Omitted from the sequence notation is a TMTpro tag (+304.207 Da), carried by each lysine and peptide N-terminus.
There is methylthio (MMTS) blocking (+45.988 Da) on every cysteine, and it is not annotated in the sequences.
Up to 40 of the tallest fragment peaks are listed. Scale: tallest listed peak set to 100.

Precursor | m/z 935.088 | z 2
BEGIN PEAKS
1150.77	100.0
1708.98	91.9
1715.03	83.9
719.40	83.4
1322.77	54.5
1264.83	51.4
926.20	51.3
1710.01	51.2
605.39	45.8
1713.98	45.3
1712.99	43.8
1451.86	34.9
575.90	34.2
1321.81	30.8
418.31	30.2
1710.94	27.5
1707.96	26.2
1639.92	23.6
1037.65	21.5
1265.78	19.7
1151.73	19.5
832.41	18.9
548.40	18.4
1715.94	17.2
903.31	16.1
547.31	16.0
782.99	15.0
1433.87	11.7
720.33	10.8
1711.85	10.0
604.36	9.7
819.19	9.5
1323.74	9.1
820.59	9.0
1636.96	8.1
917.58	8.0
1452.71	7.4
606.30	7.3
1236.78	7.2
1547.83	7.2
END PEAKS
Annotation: 548.40 is y2, 605.39 is y3, 1037.65 is y4, 1150.77 is y5, 575.90 is y5^2, 1265.78 is y6, 1322.77 is y7, 1451.86 is y8, 418.31 is b1, 547.31 is b2, 604.36 is b3, 719.40 is b4, 832.41 is b5, 1264.83 is b6, 1321.81 is b7, 1433.87 is y8-H2O, 1236.78 is a6, 926.20 is p-H2O^2, 606.30 is y3 iso1, 720.33 is b4 iso1, 1151.73 is y5 iso1, 1323.74 is y7 iso1, 1452.71 is y8 iso1
Leading candidate: LEGDLKGPK (low); alternatively IEGDLKGPK (low)
Observed mass: 1868.161 Da

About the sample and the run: Taxon: Homo sapiens. Experimental condition: strain: neuroblastoma cell line expressing inducible ALK-BirA*; material: cells; extract: streptavidin pull-down of biotinylated proteins. Digestion protease: trypsin. Note that the data were acquired on Orbitrap Fusion Lumos with CID fragmentation. Fragment masses are of low resolution, good to about 0.5 m/z.